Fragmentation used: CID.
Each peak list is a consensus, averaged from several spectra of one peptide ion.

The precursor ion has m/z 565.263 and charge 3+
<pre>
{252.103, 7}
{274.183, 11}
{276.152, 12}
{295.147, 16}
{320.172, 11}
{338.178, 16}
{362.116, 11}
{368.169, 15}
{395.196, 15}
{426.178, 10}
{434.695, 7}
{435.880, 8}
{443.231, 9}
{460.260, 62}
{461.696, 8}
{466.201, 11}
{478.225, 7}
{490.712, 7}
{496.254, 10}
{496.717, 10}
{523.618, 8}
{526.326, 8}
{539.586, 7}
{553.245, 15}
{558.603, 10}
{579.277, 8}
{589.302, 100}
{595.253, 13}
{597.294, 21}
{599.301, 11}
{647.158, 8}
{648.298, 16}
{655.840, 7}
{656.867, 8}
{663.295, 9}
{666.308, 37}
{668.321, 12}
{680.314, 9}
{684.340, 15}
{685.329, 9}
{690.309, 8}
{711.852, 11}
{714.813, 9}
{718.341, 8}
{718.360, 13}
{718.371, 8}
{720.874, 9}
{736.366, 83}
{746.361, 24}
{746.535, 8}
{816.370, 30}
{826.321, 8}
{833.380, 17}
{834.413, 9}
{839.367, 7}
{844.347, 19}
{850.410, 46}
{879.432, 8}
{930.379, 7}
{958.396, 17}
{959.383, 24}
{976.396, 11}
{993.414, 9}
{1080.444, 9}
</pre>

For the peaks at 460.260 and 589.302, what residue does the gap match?
The gap is 129.042, which matches glutamate (E), residue mass 129.043.

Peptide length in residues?
14 amino acid residues.

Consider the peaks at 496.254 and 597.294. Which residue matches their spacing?
gap=101.040; residue=threonine (T); residue mass=101.048

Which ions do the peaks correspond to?
* 274.183 = y2 +VR
* 460.260 = y3 +W
* 589.302 = y4 +E
* 295.147 = y4^2+
* 736.366 = y5 +F
* 850.410 = y6 +N
* 338.178 = b3 +SIH
* 395.196 = b4 +G
* 496.254 = b5 +T
* 597.294 = b6 +T
* 684.340 = b7 +S
* 844.347 = b8 +C[Carbamidomethyl]
* 958.396 = b9 +N
* 553.245 = b10^2+ +F
* 443.231 = y3-NH3
* 718.371 = y5-H2O
* 833.380 = y6-NH3
* 993.414 = y7-NH3
* 496.717 = y7-H2O^2+
* 1080.444 = y8-NH3
* 320.172 = b3-H2O
* 478.225 = b5-H2O
* 579.277 = b6-H2O
* 666.308 = b7-H2O
* 826.321 = b8-H2O

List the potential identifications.
SIHGTTSC[Carbamidomethyl]NFEWVR 99%

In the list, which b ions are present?
b3, b4, b5, b6, b7, b8, b9 and b10.

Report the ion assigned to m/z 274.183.
The ion y2 accounts for m/z 274.183: the last 2 residues (VR), charge 1+.

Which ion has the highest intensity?
The ion y4 gives the peak at m/z 589.302; it corresponds to the last 4 residues (EWVR), charge 1+.

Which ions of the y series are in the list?
y2, y3, y4, y5 and y6.